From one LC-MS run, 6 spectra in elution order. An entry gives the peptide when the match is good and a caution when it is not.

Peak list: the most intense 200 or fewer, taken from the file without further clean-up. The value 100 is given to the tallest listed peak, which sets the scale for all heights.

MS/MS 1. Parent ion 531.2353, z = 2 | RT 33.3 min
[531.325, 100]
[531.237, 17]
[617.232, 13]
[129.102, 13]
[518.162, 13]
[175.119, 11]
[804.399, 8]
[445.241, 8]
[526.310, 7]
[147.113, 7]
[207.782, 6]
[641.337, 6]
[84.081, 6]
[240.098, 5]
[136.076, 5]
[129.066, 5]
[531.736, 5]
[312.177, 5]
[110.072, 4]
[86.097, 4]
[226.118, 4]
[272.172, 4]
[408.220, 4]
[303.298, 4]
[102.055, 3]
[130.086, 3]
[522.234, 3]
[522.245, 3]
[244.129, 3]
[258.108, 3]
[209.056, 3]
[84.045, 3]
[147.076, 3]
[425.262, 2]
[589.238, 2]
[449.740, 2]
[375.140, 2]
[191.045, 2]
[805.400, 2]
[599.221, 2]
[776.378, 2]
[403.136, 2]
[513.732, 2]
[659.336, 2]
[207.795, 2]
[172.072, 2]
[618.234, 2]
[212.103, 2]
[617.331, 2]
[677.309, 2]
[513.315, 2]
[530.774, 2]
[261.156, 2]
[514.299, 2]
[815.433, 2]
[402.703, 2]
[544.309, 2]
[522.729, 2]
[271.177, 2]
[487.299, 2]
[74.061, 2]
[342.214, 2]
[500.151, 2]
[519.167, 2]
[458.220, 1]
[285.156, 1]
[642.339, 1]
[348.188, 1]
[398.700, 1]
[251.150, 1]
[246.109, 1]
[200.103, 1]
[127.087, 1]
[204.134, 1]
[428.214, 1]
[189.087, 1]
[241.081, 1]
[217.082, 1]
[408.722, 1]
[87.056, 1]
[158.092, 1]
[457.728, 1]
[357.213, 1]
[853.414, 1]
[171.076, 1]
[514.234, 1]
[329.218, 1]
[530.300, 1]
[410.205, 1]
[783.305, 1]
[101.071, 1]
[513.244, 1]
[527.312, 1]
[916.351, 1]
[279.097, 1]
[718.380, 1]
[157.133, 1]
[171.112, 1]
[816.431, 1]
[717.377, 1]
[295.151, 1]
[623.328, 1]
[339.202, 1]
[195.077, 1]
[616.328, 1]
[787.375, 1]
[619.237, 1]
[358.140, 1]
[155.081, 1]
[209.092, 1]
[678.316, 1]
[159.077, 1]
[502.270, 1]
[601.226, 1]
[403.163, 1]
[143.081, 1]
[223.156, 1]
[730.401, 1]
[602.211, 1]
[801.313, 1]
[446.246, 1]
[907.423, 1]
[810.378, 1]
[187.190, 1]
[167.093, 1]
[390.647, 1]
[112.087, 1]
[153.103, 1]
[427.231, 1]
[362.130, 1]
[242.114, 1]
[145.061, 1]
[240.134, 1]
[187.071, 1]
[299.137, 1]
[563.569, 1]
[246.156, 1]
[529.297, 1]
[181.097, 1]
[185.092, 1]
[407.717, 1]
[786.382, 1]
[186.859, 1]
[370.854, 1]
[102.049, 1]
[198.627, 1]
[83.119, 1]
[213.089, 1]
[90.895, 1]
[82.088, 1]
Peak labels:
immonium K-NH3 84.081
immonium N 87.056
immonium H 110.072
y1-H2O+ 129.102
y1-NH3+ 130.086
y1+ 147.113
b2-H2O+ 191.045
b2+ 209.056
y2-NH3+ 244.129
y2+ 261.156
int(PSN) 299.137
y3+ 348.188
a4+ 375.140
y7++ 398.700
b4+ 403.136
y4-H2O+ 427.231
y4-NH3+ 428.214
y4+ 445.241
y4+ M+1 446.246
b5-H2O+ 500.151
b5+ 518.162
b5+ M+1 519.167
p-H2O++ 522.234
p++ 531.237
p++ M+1 531.736
y5+ 544.309
a6+ 589.238
b6-H2O+ 599.221
b6+ 617.232
b6+ M+1 618.234
b6+ M+2 619.237
y6+ 659.336
b8-H2O+ 783.305
b8+ 801.313
y8+ 853.414
Call: EGGHDVPSNK with a sodium ion in place of a proton (+21.982 Da); the site is not settled
Reliability: high, 90%

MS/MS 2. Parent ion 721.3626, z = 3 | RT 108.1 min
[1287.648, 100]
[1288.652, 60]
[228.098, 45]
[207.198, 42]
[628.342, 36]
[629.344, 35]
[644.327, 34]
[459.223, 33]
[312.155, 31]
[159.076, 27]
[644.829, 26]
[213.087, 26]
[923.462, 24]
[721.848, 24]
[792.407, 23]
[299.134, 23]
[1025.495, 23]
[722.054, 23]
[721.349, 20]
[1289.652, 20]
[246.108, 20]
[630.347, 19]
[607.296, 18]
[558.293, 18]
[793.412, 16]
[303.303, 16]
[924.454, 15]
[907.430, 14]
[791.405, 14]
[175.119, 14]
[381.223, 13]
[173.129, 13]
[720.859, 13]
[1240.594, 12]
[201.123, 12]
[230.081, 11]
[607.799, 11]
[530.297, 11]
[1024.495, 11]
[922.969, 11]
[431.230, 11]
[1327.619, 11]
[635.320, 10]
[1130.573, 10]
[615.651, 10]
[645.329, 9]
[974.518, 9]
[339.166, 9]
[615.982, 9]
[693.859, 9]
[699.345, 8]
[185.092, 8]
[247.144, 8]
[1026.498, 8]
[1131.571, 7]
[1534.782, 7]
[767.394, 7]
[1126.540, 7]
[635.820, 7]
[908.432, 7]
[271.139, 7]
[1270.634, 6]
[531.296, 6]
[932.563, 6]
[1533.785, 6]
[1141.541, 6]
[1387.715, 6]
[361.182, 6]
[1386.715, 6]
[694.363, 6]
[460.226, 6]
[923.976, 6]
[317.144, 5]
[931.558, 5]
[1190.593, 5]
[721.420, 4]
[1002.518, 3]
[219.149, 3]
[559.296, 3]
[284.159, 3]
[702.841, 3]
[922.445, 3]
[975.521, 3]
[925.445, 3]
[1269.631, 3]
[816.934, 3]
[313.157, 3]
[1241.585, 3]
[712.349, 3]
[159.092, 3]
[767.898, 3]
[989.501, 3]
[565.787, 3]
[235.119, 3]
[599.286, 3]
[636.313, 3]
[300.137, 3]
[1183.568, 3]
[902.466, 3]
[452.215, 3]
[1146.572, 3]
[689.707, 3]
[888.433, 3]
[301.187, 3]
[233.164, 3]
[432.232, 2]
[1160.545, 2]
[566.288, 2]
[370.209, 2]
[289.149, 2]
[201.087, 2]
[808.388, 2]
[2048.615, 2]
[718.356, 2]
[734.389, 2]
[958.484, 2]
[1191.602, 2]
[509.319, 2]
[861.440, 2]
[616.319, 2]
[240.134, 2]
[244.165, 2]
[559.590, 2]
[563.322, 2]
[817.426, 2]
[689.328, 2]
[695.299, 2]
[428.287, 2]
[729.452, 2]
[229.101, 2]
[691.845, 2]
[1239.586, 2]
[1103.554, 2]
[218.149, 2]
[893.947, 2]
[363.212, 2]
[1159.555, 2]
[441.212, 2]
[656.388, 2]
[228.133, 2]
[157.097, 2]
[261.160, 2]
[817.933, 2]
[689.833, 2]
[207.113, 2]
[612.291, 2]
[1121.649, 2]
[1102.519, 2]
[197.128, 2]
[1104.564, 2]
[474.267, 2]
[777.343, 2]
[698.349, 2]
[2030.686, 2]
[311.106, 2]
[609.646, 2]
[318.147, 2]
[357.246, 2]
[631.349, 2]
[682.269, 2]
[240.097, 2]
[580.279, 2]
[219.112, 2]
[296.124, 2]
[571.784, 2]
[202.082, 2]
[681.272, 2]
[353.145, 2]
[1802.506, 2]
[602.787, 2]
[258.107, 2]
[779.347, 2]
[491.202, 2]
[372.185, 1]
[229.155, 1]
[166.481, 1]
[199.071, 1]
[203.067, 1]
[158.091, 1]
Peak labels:
b2+ 159.076
b3-H2O+ 228.098
b3-H2O+ M+1 229.101
b3+ 246.108
int(VPS) 284.159
a4+ 289.149
b4-H2O+ 299.134
b4-H2O+ M+1 300.137
int(PDV) 312.155
int(PDV) M+1 313.157
b4+ 317.144
b4+ M+1 318.147
y3-H2O+ 363.212
y3+ 381.223
int(FVPS) 431.230
int(FVPS) M+1 432.232
int(PDVF) 459.223
int(PDVF) M+1 460.226
y4+ 509.319
int(PDVFV) 558.293
int(PDVFV) M+1 559.296
y11-H2O++ 635.320
y11-H2O++ M+1 635.820
y11++ 644.327
y11++ M+1 644.829
y11++ M+2 645.329
y5+ 656.388
y12++ 693.859
y12++ M+1 694.363
y13++ 767.394
y13++ M+1 767.898
y14++ 816.934
y16++ 922.969
y17++ 958.484
y8+ 974.518
y8+ M+1 975.521
y9+ 1103.554
y9+ M+1 1104.564
y10+ 1190.593
y10+ M+1 1191.602
y11-H2O+ 1269.631
y11-H2O+ M+1 1270.634
y11+ 1287.648
y11+ M+1 1288.652
y11+ M+2 1289.652
y12+ 1386.715
y12+ M+1 1387.715
y13+ 1533.785
y13+ M+1 1534.782
Call: SASAPDVFVPSEGFNFKPHK with an M+1 precursor
Reliability: very high, 99%
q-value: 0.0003; Stretches of unproven order: S1-A2, P5-D6, G13-N15, P18-K20

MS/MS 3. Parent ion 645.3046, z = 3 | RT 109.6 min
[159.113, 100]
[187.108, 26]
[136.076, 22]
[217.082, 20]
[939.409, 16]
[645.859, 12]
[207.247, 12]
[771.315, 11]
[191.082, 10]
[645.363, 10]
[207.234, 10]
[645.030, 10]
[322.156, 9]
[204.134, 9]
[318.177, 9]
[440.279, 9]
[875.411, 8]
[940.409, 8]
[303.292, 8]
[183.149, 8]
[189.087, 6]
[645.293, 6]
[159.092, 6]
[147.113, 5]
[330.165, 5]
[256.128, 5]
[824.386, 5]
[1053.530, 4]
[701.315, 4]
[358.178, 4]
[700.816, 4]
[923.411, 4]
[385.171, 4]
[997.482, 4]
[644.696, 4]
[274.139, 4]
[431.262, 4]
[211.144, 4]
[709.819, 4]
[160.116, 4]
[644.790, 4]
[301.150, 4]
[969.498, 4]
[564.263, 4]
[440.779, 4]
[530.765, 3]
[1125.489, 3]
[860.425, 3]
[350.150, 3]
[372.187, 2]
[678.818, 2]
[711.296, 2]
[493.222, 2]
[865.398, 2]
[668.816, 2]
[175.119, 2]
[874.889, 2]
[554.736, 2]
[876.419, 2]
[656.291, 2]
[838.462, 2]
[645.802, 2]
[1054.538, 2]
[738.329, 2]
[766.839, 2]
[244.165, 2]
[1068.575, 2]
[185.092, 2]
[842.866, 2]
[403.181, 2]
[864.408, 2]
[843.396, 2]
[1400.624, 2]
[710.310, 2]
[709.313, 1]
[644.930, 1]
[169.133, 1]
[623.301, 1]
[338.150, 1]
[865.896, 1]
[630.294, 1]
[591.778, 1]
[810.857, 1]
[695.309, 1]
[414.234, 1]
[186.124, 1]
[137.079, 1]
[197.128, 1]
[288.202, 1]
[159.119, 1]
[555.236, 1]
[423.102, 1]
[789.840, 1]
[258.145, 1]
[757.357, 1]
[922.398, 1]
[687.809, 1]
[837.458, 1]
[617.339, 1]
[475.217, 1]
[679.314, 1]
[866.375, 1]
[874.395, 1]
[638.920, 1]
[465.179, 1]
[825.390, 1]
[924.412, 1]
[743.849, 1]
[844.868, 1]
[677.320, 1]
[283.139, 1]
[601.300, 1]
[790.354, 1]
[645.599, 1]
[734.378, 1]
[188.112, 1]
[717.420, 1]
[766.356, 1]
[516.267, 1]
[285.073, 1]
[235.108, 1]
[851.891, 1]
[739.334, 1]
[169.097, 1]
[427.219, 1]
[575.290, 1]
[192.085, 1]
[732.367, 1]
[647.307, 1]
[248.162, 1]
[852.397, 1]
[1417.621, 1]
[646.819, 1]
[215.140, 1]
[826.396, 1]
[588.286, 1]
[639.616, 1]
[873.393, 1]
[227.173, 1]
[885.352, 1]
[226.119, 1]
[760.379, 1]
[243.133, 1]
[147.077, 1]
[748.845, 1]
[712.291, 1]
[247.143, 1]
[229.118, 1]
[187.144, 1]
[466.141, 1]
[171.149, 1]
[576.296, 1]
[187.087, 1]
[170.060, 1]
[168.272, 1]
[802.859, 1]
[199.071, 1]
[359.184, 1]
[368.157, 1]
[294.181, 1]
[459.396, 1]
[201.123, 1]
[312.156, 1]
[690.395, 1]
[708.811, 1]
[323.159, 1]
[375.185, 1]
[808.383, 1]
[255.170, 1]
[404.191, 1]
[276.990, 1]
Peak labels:
y1+ 147.113
immonium W 159.092
y3++ 159.113
b2-NH3+ 169.097
b2+ 186.124
b3-NH3+ 256.128
y4-NH3+ 414.234
y4+ 431.262
b10-NH3++ 564.263
b6+ 601.300
b11++ 630.294
y7+ 790.354
y13++ 802.859
b15++ 844.868
y15-NH3++ 866.375
y15++ 874.889
b9-H2O+ 997.482
Call: GKSGRDVWEEDQ[Deamidated]DNAVK
Reliability: low, 50%
Alternatives: GKSGRDVWEEDQDNAVK with an M+1 precursor, very low, 20%; GKSGRDVWEEDQDN[Deamidated]AVK, very low, 5%

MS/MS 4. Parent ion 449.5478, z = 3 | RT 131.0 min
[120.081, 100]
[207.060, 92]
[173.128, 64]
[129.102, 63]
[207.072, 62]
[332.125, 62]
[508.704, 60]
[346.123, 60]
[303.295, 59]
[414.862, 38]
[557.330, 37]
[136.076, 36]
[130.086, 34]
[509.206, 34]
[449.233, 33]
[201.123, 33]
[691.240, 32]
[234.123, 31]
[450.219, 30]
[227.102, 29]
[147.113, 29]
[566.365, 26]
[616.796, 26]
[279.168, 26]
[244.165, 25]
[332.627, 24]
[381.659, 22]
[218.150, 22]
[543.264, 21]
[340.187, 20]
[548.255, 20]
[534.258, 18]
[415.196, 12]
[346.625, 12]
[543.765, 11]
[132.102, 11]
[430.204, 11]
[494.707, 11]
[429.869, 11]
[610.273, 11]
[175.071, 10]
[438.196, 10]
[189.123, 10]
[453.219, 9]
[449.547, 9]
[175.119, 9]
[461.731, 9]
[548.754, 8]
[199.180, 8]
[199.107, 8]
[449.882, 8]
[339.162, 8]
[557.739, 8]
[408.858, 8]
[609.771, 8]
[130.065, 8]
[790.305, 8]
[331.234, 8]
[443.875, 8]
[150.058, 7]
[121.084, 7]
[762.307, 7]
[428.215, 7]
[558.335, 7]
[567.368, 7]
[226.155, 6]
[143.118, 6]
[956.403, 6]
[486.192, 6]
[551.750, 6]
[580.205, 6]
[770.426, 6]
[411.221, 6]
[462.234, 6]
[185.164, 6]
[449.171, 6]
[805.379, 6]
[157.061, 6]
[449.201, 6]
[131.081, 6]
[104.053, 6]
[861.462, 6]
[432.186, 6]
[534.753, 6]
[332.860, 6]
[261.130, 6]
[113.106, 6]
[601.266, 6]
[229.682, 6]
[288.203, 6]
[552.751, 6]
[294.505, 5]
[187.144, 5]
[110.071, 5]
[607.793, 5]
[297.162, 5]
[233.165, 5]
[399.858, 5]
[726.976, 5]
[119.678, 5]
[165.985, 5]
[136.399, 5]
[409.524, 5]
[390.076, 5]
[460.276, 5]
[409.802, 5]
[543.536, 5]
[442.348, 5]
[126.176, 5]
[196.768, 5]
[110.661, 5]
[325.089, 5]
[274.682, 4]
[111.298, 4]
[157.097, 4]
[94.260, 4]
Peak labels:
immonium F 120.081
immonium F M+1 121.084
y1-H2O+ 129.102
y1-NH3+ 130.086
immonium Y 136.076
y1+ 147.113
y2-NH3+ 201.123
y2+ 218.150
a2+ 234.123
y5++ 279.168
y3+ 331.234
int(PEL) 340.187
int(PELA) 411.221
p-NH3+++ 443.875
p+++ 449.547
p+++ M+1 449.882
y8-NH3++ 453.219
y4+ 460.276
y8++ 461.731
y8++ M+1 462.234
y9-H2O++ 534.258
y9-NH3++ 534.753
y9++ 543.264
y9++ M+1 543.765
y5+ 557.330
y5+ M+1 558.335
y10-H2O++ 607.793
y10++ 616.796
b5+ 691.240
b6+ 790.305
y7-H2O+ 805.379
Call: NFYVEVPELAK + a calcium ion in place of two protons (+37.947 Da) (site open)
Reliability: high, 90%

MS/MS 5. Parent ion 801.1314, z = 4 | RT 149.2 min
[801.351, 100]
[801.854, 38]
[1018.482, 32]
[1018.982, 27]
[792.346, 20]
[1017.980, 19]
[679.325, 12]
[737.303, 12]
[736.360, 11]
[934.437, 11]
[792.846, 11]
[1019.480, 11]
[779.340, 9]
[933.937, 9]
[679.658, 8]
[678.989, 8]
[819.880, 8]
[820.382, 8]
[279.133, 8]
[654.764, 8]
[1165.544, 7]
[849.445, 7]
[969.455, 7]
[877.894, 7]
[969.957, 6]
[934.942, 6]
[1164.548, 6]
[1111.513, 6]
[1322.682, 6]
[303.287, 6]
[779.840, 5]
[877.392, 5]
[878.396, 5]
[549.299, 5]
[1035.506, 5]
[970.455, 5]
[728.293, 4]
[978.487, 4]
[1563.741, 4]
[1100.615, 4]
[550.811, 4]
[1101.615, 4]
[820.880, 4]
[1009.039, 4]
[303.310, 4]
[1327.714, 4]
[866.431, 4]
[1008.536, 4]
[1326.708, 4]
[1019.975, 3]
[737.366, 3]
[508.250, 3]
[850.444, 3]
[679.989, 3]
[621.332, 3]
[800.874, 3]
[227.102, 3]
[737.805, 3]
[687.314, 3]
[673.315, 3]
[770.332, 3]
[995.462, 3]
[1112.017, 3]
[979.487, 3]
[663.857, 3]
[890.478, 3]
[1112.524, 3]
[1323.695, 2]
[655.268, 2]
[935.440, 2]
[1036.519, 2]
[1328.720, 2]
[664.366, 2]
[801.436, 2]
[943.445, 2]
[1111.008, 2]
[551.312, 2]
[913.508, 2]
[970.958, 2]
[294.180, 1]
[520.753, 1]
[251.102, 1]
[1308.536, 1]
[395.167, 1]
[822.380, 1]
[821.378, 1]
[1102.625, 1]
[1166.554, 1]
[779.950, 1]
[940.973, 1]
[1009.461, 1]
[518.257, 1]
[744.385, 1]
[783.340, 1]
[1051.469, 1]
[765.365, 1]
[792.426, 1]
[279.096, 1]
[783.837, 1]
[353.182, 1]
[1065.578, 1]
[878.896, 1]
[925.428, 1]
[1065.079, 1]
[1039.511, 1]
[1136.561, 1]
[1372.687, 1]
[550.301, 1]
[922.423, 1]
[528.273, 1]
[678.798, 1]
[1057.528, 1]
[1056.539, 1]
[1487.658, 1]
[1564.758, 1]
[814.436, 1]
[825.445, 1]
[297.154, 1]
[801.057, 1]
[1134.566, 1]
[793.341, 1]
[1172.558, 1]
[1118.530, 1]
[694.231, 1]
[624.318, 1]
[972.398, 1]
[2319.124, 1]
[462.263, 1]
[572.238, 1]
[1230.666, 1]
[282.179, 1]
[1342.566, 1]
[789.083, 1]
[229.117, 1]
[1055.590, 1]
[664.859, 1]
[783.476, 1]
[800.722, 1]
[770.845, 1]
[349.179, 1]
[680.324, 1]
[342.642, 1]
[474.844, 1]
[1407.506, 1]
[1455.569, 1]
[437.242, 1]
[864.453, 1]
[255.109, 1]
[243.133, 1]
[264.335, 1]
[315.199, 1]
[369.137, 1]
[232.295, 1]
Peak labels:
int(PAL) 282.179
y3+ 349.179
b4+ 395.167
y4+ 462.263
b5+ 508.250
b10++ 518.257
y5+ 549.299
y5+ M+1 550.301
b6+ 621.332
y18+++ 678.989
y18+++ M+1 679.325
y18+++ M+2 679.658
y18+++ M+3 679.989
b7+ 736.360
b7+ M+1 737.366
y7+ 765.365
y14++ 819.880
y14++ M+1 820.382
y14++ M+2 820.880
y14++ M+3 821.378
b8+ 849.445
b8+ M+1 850.444
y15++ 877.392
y15++ M+1 877.894
y15++ M+2 878.396
y15++ M+3 878.896
y16-NH3++ 925.428
y16++ 933.937
y16++ M+1 934.437
y16++ M+2 934.942
y16++ M+3 935.440
y17++ 969.455
y17++ M+1 969.957
y17++ M+2 970.455
y17++ M+3 970.958
b9+ 978.487
b9+ M+1 979.487
y9+ 995.462
y18-NH3++ 1009.461
y18++ 1017.980
y18++ M+1 1018.482
y18++ M+2 1018.982
y18++ M+3 1019.480
b10+ 1035.506
b10+ M+1 1036.519
y20++ 1111.008
y20++ M+1 1111.513
y20++ M+2 1112.017
y20++ M+3 1112.524
a11+ 1136.561
b11+ 1164.548
b11+ M+1 1165.544
b11+ M+2 1166.554
Call: AAHDLLDIEGEPALDC[Methylthio]RPIQETTDSISSR with an M+3 precursor
Reliability: very high, 99%
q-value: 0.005; Stretches of unproven order: A1-D4, C16-Q20, E21-T22, T23-D24, S27-R29

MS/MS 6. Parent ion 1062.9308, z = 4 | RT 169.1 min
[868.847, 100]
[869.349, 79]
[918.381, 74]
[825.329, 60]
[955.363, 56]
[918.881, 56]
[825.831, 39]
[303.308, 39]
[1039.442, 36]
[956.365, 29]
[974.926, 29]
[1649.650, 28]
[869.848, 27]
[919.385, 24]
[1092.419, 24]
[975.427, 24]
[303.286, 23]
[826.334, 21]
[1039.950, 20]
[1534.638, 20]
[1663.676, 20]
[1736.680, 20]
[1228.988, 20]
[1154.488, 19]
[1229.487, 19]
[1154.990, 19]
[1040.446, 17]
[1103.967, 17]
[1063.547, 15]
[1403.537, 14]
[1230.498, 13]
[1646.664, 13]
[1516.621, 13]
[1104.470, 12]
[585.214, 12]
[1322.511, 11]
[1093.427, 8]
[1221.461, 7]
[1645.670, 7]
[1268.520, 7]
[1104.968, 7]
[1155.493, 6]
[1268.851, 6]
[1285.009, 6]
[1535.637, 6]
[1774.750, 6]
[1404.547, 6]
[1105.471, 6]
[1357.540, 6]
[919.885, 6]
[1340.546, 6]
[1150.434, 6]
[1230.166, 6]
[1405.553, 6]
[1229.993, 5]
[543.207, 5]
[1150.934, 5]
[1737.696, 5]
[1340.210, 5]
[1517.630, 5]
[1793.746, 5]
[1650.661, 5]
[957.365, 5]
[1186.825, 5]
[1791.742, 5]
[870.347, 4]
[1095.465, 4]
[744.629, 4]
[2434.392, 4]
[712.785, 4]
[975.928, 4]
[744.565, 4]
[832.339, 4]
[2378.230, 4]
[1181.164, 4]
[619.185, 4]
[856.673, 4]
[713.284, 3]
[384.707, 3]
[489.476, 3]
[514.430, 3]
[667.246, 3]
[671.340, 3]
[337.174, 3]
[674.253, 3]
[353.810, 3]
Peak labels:
b5-H2O+ 543.207
y5+ 585.214
b11-NH3++ 667.246
b6-H2O+ 674.253
y15++ 825.329
y15++ M+1 825.831
y15++ M+2 826.334
b14++ 832.339
y16++ 868.847
y16++ M+1 869.349
y16++ M+2 869.848
y16++ M+3 870.347
y17++ 918.381
y17++ M+1 918.881
y17++ M+2 919.385
y17++ M+3 919.885
y9+ 955.363
y9+ M+1 956.365
y9+ M+2 957.365
y18++ 974.926
y18++ M+1 975.427
y18++ M+2 975.928
y19++ 1039.442
y19++ M+1 1039.950
y19++ M+2 1040.446
y10+ 1092.419
y10+ M+1 1093.427
y20-NH3++ 1095.465
y20++ 1103.967
y20++ M+1 1104.470
y20++ M+2 1104.968
y20++ M+3 1105.471
b19++ 1150.434
b19++ M+1 1150.934
y21++ 1154.488
y21++ M+1 1154.990
y21++ M+2 1155.493
b10+ 1221.461
y22++ 1228.988
y22++ M+1 1229.487
y22++ M+2 1229.993
y22++ M+3 1230.498
y12+ 1322.511
y24++ 1357.540
b12-H2O+ 1403.537
b12-H2O+ M+1 1404.547
b12-H2O+ M+2 1405.553
b13-H2O+ 1516.621
b13-H2O+ M+1 1517.630
b13+ 1534.638
b13+ M+1 1535.637
b14-H2O+ 1645.670
b14-NH3+ 1646.664
y15+ 1649.650
y15+ M+1 1650.661
b14+ 1663.676
y16+ 1736.680
y16+ M+1 1737.696
b31++ 1774.750
b15+ 1791.742
Call: ETSQDMDEEREALEQC[Methylthio]TEELVSPETTEHPSADC[Methylthio]SSSR with an M+1 precursor
Reliability: high, 90%
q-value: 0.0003; Stretches of unproven order: E1-R10, E11-L13, P23-T25, T26-E27, P29-A31, C33-R37

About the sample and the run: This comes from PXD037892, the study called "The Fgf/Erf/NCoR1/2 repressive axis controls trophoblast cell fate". The origin of the sample is Mus musculus. The study asks how Fgf/Erk signalling inhibition in mouse trophoblast stem cells turns the repressor Erf into a partner of the NCoR1/2 co-repressor complex to drive differentiation. Flag-tagged Erf or Tbl1x was pulled down from nuclear extracts of PD0325901-treated cells and interactors were identified by mass spectrometry. These two runs are Tbl1x-3xFlag pull-downs after PD treatment. The sample: strain: TSGFP trophoblast stem cell line; material: trophoblast stem cells; genotype: Tbl1x-3xFlag overexpression; treatment: PD0325901; dose: 3 µM; extract: anti-FLAG co-immunoprecipitation of nuclear extract, on-bead digest; method: Q Exactive HF. Peptides were produced with trypsin as the protease. The technique used to fragment the peptides was HCD.